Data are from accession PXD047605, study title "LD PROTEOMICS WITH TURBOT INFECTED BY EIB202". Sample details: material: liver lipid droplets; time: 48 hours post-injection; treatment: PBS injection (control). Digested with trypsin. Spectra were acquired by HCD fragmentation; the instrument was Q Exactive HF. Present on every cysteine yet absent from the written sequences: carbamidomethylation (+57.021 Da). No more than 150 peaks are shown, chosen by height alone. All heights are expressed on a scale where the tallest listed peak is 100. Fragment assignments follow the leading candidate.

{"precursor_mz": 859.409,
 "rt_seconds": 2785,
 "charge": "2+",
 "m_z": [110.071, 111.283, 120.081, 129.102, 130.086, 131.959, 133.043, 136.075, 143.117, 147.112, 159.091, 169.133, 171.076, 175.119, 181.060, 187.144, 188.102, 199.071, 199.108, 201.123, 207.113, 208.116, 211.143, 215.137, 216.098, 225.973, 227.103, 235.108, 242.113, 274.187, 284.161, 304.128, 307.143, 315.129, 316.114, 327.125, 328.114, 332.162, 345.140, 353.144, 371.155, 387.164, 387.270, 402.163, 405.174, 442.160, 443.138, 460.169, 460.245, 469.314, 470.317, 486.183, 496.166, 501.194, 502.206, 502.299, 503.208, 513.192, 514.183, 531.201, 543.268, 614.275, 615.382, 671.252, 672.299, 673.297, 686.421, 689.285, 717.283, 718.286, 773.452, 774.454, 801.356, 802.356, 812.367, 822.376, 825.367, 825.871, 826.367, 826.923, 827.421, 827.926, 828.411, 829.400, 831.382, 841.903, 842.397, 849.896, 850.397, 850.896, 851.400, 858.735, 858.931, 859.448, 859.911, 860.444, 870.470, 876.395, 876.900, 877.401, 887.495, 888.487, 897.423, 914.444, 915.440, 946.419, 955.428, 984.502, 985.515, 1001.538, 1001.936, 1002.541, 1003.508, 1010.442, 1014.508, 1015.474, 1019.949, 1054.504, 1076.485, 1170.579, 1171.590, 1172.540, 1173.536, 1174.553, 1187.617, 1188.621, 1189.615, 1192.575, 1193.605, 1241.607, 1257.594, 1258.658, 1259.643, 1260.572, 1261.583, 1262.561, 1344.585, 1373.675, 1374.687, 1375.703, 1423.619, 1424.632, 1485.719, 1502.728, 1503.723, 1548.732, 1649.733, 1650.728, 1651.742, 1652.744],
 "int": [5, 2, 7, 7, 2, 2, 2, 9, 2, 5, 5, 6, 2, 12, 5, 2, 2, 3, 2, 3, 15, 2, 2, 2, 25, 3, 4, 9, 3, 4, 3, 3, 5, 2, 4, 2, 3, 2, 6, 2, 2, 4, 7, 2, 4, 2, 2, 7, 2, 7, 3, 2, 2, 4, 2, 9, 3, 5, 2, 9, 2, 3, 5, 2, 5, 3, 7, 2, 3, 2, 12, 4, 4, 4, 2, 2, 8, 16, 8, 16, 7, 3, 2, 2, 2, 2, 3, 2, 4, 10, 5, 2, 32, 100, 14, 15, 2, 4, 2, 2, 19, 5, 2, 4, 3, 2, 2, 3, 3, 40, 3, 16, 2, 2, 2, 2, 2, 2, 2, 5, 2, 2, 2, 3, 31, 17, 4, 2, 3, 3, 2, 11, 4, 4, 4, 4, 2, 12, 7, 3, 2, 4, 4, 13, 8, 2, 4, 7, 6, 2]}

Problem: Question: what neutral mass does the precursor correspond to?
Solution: That works out to 1716.803 Da: (m/z − 1.00728) × 2.

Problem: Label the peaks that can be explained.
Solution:
y1 +R 175.119
y2 +V 274.187
y3 +L 387.270
y4 +D 502.299
y5 +I 615.382
y6 +A 686.421
y7 +S 773.452
y8 +N 887.495
y9 +N 1001.538
y10 +W 1187.617
y11 +A 1258.658
y12 +D 1373.675
y13 +E 1502.728
b2 +SQ 216.098
b3 +E 345.140
b4 +D 460.169
b5 +A 531.201
b6 +W 717.283
y8-NH3 870.470
y9-NH3 984.502
y10-NH3 1170.579
b2-NH3 199.071
b3-H2O 327.125
b3-NH3 328.114
b4-H2O 442.160
b4-NH3 443.138
b5-H2O 513.192
b5-NH3 514.183
a2 188.102
a5 503.208
a6 689.285
precursor-H2O++ 850.397
precursor-NH3++ 850.896
internal EDA 316.114
internal NNSA 387.164
internal WNNS 502.206
imm. W 159.091
b6 isotope 718.286
y7 isotope 774.454
precursor-NH3++ isotope 851.400
y9 isotope 1002.541
y10-NH3 isotope 1171.590
y10 isotope 1188.621
y10 2nd isotope 1189.615
y12 isotope 1374.687
y13 isotope 1503.723

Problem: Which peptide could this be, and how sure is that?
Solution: SQEDAWNNSAIDLVR [confident, 99%]
Further peaks fit a co-eluting peptide: SFSTLEGTTPEYSCVLEEHVCK, charge 3, m/z 858.39; its peaks: y1 147.112, b2 235.108, y2 307.143, y4 543.268, y6 801.356, y7 914.444, y9 1173.536, y10 1260.572, y13 1649.733